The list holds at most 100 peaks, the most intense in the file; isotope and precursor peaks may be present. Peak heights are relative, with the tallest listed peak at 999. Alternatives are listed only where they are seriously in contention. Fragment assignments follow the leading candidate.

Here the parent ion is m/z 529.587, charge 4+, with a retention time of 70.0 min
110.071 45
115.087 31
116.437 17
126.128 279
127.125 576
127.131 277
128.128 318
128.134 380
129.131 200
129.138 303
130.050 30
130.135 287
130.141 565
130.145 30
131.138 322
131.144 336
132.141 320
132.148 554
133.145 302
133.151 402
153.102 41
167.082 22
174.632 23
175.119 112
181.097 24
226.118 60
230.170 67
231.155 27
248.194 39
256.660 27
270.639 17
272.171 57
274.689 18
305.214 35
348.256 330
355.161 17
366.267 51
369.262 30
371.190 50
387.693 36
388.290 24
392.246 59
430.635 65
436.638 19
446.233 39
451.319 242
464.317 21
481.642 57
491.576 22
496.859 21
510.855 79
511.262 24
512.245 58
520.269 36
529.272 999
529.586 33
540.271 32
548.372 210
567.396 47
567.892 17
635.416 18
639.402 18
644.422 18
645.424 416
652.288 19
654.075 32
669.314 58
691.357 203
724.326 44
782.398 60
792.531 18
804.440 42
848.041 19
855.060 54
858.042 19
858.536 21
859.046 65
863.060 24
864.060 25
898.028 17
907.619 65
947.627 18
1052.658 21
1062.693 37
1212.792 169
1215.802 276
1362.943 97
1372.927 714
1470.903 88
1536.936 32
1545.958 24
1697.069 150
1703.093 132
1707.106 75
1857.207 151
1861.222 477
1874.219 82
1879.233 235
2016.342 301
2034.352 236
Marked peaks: 126.128 reporter | 127.125 reporter | 127.131 reporter | 128.128 reporter | 128.134 reporter | 129.131 reporter | 129.138 reporter | 130.135 reporter | 130.141 reporter | 130.145 reporter | 131.138 reporter | 131.144 reporter | 132.141 reporter | 132.148 reporter | 133.145 reporter | 133.151 reporter | 274.689 y2++ | 305.214 whole tag | 369.262 b1++ | 430.635 b6+++ | 451.319 y1 | 510.855 b4++ | 529.586 precursor++++ | 548.372 y2 | 567.396 b5++ | 645.424 y3 | 907.619 b3 | 1372.927 b7-H3PO4 | 1470.903 b7
Proposed peptides:
#1 (+304.21)-K(+304.21)VAIIRT(+79.97)PPK(+304.21) - firm
Modifications: a TMTpro tag on the N-terminus, a TMTpro tag on K1, phosphorylation on T7 and a TMTpro tag on K10
Formula: C76[13C]21H171N18[15N]6O24P
Protein: Microtubule-associated protein 2 (Map2, P15146)
Taxon: Rattus norvegicus
Observed mass: 2114.319 Da

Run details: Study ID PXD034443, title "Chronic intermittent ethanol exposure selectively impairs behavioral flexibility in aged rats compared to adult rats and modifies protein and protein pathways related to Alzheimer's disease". Species sampled: Rattus norvegicus. Sample details: material: hippocampus; time: aged (70 weeks old at start); extract: phosphopeptide enrichment; tmt mix: ethanol gavage and water gavage rats; fraction: 4. Protease: trypsin. For these measurements the instrument was Q Exactive HF.